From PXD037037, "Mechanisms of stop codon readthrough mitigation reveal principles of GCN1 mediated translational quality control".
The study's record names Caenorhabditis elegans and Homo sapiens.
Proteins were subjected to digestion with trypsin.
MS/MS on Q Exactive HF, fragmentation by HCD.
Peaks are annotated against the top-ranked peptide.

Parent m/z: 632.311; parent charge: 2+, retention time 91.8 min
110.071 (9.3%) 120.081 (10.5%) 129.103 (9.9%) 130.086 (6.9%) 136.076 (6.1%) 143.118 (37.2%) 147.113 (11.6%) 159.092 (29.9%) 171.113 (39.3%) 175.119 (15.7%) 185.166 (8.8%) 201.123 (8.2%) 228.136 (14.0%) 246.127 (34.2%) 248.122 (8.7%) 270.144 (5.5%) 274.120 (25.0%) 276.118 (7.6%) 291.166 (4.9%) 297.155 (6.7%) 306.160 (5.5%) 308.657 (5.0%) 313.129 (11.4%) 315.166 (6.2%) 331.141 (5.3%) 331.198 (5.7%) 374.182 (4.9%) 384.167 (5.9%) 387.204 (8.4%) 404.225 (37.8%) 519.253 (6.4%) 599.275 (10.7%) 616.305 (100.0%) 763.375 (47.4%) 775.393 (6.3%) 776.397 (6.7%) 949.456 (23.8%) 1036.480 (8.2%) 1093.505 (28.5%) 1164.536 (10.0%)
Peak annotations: 616.305 = y5, 763.375 = y6, 171.113 = b2, 404.225 = y3, 143.118 = a2, 159.092 = imm(W), 1093.505 = y9, 274.120 = int. SW, 949.456 = y7, 175.119 = y1, 228.136 = b3, 313.129 = int. GSW-H2O, 599.275 = y5-NH3, 120.081 = imm(F), 1164.536 = y10, 1036.480 = y8, 297.155 = b4-H2O, 519.253 = y4, 315.166 = b4, 331.141 = int. GSW, 308.657 = y5++
Leading candidate: VAGSWFPDTQR
P(correct): 99%
Elemental formula: C57H82N16O17 | Theoretical neutral mass: 1262.6044 Da | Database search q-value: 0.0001 | Neutral mass: 1262.607 Da | Order not shown by the fragments: T9-Q10